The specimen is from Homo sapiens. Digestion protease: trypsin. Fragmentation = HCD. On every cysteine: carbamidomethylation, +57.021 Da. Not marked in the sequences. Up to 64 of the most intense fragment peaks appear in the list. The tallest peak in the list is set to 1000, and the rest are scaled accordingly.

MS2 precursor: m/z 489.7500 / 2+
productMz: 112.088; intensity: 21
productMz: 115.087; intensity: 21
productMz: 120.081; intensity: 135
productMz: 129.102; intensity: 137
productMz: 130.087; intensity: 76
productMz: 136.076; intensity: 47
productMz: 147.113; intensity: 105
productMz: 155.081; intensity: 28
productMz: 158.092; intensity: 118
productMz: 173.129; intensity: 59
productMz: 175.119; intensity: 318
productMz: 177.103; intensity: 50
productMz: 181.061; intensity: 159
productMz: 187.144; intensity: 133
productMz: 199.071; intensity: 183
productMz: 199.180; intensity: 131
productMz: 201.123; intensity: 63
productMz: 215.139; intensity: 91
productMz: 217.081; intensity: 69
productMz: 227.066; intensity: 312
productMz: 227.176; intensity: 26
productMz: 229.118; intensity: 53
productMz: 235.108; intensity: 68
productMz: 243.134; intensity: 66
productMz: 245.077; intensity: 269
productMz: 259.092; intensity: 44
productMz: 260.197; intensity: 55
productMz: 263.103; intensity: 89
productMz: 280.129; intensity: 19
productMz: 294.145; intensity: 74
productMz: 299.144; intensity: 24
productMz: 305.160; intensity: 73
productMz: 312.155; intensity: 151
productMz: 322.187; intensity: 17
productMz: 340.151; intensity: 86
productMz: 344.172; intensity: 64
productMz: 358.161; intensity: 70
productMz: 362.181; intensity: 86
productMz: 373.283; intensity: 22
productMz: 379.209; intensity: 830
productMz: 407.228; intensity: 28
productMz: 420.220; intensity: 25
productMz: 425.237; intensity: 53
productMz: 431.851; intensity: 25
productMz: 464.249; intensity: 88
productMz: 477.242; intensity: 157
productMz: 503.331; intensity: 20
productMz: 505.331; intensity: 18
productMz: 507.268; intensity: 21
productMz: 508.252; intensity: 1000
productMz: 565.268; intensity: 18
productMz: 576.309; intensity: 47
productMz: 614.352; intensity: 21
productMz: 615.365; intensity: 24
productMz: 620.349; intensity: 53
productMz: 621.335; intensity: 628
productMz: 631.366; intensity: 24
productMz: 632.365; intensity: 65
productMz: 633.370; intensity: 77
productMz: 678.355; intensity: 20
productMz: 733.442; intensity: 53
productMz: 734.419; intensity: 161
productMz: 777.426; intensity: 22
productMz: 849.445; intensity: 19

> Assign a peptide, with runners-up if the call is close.
1) EDIIQ[Deamidated]GFR: 99%

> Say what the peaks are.
mz,ion
112.088,immonium R-17
120.081,immonium F
158.092,y1-17
175.119,y1
199.180,internal II-28
201.123,internal DI-28
215.139,internal IQ[Deamidated]-28
217.081,a2
227.066,b2-18
227.176,internal II
229.118,internal DI
243.134,internal IQ[Deamidated]
245.077,b2
305.160,y2-17
322.187,y2
340.151,b3-18
358.161,b3
362.181,y3-17
379.209,y3
508.252,y4
621.335,y5
734.419,y6
849.445,y7

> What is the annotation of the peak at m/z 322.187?
At m/z 322.187 the ion is y2, which denotes the last 2 residues (FR), charge 1+.